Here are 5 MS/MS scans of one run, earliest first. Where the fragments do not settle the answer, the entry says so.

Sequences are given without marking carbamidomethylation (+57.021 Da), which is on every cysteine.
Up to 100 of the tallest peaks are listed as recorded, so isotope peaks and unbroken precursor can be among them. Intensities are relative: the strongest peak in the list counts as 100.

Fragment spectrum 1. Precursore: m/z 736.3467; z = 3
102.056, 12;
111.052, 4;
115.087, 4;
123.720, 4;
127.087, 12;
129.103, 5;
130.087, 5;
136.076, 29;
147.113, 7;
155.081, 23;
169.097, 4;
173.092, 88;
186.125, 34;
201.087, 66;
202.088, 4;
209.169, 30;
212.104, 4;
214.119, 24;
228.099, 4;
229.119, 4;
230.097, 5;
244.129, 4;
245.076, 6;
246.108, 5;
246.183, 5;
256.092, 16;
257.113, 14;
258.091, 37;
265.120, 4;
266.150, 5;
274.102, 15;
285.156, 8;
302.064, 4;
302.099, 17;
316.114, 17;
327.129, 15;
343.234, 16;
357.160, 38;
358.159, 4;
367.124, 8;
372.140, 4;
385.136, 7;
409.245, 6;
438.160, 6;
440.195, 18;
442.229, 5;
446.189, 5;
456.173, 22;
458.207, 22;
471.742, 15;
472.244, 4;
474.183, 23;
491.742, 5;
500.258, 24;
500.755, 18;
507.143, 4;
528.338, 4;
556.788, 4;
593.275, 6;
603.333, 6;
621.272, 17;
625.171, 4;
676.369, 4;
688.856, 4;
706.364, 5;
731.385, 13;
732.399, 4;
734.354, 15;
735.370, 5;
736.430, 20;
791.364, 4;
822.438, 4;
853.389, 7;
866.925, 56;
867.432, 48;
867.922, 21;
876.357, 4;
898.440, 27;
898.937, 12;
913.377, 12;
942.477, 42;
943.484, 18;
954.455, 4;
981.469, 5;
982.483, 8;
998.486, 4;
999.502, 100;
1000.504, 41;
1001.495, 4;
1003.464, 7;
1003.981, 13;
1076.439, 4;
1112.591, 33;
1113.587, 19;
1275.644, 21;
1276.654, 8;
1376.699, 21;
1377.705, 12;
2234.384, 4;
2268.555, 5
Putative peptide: AEDGTPCVTYIGPNGAGHYVK selected as M+1
Probability: 0.99
Protein match: 6-phosphogluconate dehydrogenase, decarboxylating (BSQ49_07235, A0A3Q8CDJ1)
Matched peaks:
ion	m/z
imm. E	102.056
internal GP-CO	127.087
y1-H2O	129.103
y1-NH3	130.087
imm. Y	136.076
y1	147.113
internal GP	155.081
a2	173.092
b2	201.087
b2 isotope	202.088
internal PN	212.104
internal PC-CO	230.097
internal ED	245.076
y2	246.183
internal DGT-H2O	256.092
internal PC	258.091
internal TY	265.120
internal DGT	274.102
internal EDG	302.099
b3	316.114
internal PCV	357.160
internal PCV isotope	358.159
y3	409.245
a5	446.189
b5-H2O	456.173
internal TPCV	458.207
y9++	471.742
y9++ isotope	472.244
b5	474.183
y10-NH3++	491.742
y10++	500.258
y10++ isotope	500.755
y11++	556.788
y5	603.333
internal PCVTY	621.272
y13++	688.856
y7	731.385
internal PCVTYI	734.354
y16++	866.925
y16++ isotope	867.432
b9-H2O	913.377
y9	942.477
y9 isotope	943.484
y10-NH3	982.483
y10	999.502
y10 isotope	1000.504
y19++	1003.464
b10-H2O	1076.439
y11	1112.591
y11 isotope	1113.587
y12	1275.644
y12 isotope	1276.654
y13	1376.699
y13 isotope	1377.705

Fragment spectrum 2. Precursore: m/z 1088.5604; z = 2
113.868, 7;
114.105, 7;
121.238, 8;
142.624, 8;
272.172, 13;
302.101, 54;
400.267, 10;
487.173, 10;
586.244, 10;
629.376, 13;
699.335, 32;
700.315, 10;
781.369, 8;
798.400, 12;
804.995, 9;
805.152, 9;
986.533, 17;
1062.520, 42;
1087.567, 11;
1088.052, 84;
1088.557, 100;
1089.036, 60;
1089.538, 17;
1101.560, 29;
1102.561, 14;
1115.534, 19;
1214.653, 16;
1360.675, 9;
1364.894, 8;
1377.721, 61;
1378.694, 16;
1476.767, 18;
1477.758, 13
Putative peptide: VNDEQLVYLDNAATTQKPR selected as M+1
Probability: 0.99
Protein match: Cysteine desulfurase (BSQ49_06975, A0A3Q8CKE9)
Matched peaks:
ion	m/z
y2	272.172
y3	400.267
b5	586.244
y5	629.376
b6	699.335
b7-NH3	781.369
b7	798.400
y9	986.533
parent++	1088.052
parent++ isotope	1088.557
y10	1101.560
y10 isotope	1102.561
y11	1214.653
y12-NH3	1360.675
y12	1377.721
y13	1476.767
y13 isotope	1477.758

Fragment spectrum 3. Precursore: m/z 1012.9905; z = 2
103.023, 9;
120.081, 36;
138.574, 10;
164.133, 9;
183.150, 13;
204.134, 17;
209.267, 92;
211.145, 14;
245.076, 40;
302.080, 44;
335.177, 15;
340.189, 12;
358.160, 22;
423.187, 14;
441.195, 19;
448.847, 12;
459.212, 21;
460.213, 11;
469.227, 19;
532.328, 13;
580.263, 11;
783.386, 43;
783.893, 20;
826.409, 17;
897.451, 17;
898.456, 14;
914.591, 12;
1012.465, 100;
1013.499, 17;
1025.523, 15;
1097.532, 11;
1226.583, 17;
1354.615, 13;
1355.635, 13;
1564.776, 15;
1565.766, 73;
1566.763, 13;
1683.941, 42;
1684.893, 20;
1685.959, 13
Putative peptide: EDLTPLEEAQ[Deamidated]AYNTLMGK selected as M+1
Probability: 0.75
Lower-ranked matches: EDLTPLEEAQAYNTLMGK selected as M+2 [0.15]
Protein match: Chromosome partitioning protein ParB (BSQ49_10730, A0A3S6QR79)
Matched peaks for the leading candidate:
ion	m/z
internal PL-CO	183.150
y2	204.134
internal PL	211.145
b2	245.076
y3	335.177
internal PLE	340.189
b3	358.160
b4-H2O	441.195
b4	459.212
b4 isotope	460.213
y14++	783.386
y14++ isotope	783.893
y7	826.409
y8	897.451
y8 isotope	898.456
y10	1097.532
y11	1226.583
y12	1355.635
y14	1565.766
y14 isotope	1566.763

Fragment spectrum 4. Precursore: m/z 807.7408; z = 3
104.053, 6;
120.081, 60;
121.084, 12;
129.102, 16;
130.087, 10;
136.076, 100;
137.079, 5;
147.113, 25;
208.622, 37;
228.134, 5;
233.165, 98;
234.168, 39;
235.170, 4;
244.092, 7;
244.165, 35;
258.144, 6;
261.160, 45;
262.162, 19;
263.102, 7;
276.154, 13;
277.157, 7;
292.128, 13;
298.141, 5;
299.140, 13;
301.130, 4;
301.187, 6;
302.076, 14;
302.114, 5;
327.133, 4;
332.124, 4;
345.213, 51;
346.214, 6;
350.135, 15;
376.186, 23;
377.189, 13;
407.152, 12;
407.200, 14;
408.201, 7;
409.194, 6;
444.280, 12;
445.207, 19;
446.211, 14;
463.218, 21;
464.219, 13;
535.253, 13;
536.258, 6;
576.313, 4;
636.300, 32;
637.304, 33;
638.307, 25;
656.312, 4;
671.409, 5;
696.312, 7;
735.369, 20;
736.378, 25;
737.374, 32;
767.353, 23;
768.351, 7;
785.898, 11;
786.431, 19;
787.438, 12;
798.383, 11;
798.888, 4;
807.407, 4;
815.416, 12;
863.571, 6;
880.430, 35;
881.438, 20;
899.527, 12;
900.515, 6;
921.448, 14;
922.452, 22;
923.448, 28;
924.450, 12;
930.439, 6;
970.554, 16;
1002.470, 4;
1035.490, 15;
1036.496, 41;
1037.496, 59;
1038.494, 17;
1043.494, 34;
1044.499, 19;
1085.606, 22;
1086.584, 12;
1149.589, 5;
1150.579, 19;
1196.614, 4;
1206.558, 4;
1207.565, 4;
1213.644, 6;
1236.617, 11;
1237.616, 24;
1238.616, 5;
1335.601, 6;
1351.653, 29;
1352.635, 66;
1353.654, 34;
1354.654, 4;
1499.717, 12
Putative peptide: MQHIDAALYYQDAIDNLVTPK selected as M+2
Probability: 0.99
Protein match: SAM-dependent methyltransferase (BSQ49_08265, A0A3Q8CKK2)
Matched peaks:
ion	m/z
imm. M	104.053
y1-H2O	129.102
y1-NH3	130.087
imm. Y	136.076
imm. Y isotope	137.079
y1	147.113
y2	244.165
y3	345.213
y3 isotope	346.214
internal YQD	407.152
y4	444.280
y6	671.409
b6	696.312
b7	767.353
b7 isotope	768.351
y7	786.431
y7 isotope	787.438
b8	880.430
b8 isotope	881.438
y8	899.527
y9	970.554
b9	1043.494
b9 isotope	1044.499
y11-NH3	1196.614
b10	1206.558
b10 isotope	1207.565
y11	1213.644

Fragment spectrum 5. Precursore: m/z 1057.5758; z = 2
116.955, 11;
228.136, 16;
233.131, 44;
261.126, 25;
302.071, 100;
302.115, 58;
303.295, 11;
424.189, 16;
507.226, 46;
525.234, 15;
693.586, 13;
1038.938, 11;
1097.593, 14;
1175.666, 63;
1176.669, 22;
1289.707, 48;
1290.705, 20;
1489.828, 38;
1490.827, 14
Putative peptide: M[Oxidation]IYTVTVNPSIDYIVQLK selected as M+1
Probability: 0.90
Protein match: Tagatose-6-phosphate kinase (BSQ49_00325, A0A3Q8CAS1)
Matched peaks:
ion	m/z
internal VQ	228.136
a2	233.131
b2	261.126
b3	424.189
b4-H2O	507.226
b4	525.234
y10	1175.666
y10 isotope	1176.669
y11	1289.707
y11 isotope	1290.705
y13	1489.828
y13 isotope	1490.827

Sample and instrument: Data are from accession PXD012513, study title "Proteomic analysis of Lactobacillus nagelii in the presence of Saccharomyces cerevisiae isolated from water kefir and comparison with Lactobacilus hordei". Sample conditions: organism: Liquorilactobacillus hordei; strain: TMW 1.1822; material: whole culture cells; treatment: none (single culture); time: 10 hour; medium: water kefir medium. The sample was digested using trypsin. Acquisition: HCD on Q Exactive HF.